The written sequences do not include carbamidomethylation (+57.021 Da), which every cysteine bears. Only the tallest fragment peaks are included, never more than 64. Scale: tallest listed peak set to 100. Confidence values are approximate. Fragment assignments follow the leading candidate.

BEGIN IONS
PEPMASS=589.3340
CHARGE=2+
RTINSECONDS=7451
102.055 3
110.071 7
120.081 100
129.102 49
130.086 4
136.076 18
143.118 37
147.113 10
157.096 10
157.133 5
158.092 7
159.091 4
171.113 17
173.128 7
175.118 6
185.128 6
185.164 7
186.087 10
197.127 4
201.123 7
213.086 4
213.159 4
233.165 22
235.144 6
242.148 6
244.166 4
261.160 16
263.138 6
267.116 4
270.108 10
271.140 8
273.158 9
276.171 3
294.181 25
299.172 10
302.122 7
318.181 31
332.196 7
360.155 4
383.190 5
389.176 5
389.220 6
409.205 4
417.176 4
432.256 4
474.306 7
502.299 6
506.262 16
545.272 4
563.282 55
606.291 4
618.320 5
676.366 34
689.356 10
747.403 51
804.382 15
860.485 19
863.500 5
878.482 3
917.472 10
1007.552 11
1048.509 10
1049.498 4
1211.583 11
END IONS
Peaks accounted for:
F immonium 120.081
y1-H2O 129.102
y1-NH3 130.086
a2 143.118
y1 147.113
int(LA-CO) 157.133
b2 171.113
int(LA) 185.128
int(PD) 213.086
int(IF-CO) 233.165
int(AIG) 242.148
int(IF) 261.160
int(GPD) 270.108
y2-H2O 276.171
y2 294.181
b3 318.181
int(FLA) 332.196
int(PDF) 360.155
int(IGPD) 383.190
y3 409.205
int(GPDF) 417.176
a5 474.306
b5 502.299
y4 506.262
y5-H2O 545.272
y5 563.282
y6 676.366
y7 747.403
y8 860.485
y9 1007.552
Best candidate: GIFLAIGPDFK
Chance of being right: 0.99
PTMs: none
Molecular formula: C58H88N12O14
Monoisotopic mass: 1176.6543 Da
Matched intensity: 71%
Protein match: Glycerophosphocholine cholinephosphodiesterase ENPP6 (Enpp6, Q8BGN3)
Protein positions: 365-375
Protein's organism: Mus musculus
Neutral mass: 1176.653 Da
Order not shown by the fragments: G1-I2
Looks chimeric with: GVNAIVYMIDAADREK, charge 3, m/z 588.97; its peaks: b2 157.096, b3 271.140, y3 432.256, y5 618.320, y6 689.356, y7 804.382, y8 917.472, y9 1048.509

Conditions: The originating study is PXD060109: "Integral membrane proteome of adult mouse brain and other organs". organism=Mus musculus. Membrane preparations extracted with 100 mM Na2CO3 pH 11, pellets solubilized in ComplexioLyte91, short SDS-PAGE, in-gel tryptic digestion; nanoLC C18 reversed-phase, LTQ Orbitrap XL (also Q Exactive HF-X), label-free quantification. The sample: genotype: wild type; material: forebrain; extract: integral membrane fraction (carbonate-extracted); time: adult. Cleaved with trypsin.